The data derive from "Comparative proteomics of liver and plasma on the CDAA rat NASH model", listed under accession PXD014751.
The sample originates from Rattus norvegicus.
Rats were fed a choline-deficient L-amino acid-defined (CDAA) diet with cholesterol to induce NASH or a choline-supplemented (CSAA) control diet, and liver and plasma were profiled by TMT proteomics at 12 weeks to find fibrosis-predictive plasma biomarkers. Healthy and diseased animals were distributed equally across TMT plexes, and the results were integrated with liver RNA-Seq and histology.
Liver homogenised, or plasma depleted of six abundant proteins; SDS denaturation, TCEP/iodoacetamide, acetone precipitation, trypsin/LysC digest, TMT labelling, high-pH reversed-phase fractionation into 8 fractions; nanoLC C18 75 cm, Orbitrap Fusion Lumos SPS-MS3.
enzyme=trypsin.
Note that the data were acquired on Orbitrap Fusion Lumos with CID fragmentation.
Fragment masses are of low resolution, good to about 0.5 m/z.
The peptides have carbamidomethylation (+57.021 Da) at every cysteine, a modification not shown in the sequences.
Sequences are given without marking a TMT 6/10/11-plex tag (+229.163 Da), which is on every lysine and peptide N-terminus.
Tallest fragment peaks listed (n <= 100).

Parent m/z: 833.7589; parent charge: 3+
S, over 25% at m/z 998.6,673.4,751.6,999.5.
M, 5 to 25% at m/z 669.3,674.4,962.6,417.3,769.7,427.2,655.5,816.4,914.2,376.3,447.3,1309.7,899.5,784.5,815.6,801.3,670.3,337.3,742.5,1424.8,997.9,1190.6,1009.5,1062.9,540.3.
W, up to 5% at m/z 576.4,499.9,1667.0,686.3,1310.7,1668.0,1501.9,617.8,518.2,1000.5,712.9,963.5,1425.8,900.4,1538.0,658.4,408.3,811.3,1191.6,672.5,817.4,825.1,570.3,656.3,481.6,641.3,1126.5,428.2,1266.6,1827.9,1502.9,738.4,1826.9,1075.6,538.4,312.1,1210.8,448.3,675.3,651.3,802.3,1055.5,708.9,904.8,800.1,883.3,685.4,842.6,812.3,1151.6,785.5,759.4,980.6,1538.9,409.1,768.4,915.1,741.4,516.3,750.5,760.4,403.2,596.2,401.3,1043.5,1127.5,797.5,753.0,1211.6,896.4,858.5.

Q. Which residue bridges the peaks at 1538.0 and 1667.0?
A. The gap amounts to 129.0; the matching residue is glutamate (E) at residue mass 129.0.

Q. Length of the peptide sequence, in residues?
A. 19 amino acid residues.

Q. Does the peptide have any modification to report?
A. No, none to report.

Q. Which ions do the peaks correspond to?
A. 337.3 y4++, 376.3 y1+, 417.3 y5++, 447.3 y2+, 448.3 y2+ iso1, 570.3 b4+, 576.4 y3+, 655.5 b11++, 673.4 y4+, 674.4 y4+ iso1, 712.9 b12++, 742.5 y11-H2O++, 751.6 y11++, 769.7 b13++, 784.5 b6+, 785.5 b6+ iso1, 816.4 y5-NH3+, 817.4 y5-NH3+ iso1, 825.1 b14-H2O++, 899.5 b7+, 900.4 b7+ iso1, 914.2 b15++, 962.6 y6+ or b16++, 998.6 b8+, 999.5 b8+ iso1, 1190.6 y8+, 1191.6 y8+ iso1, 1309.7 b11+, 1310.7 b11+ iso1, 1424.8 b12+, 1425.8 b12+ iso1, 1501.9 y11+, 1502.9 y11+ iso1, 1538.0 b13+, 1538.9 b13+ iso1, 1667.0 b14+, 1668.0 b14+ iso1, 1826.9 b15+, 1827.9 b15+ iso1

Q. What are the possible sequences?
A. GPSVDVDVPDVDLECPEAK
How sure: 0.99

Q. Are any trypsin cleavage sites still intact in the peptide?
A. No, none.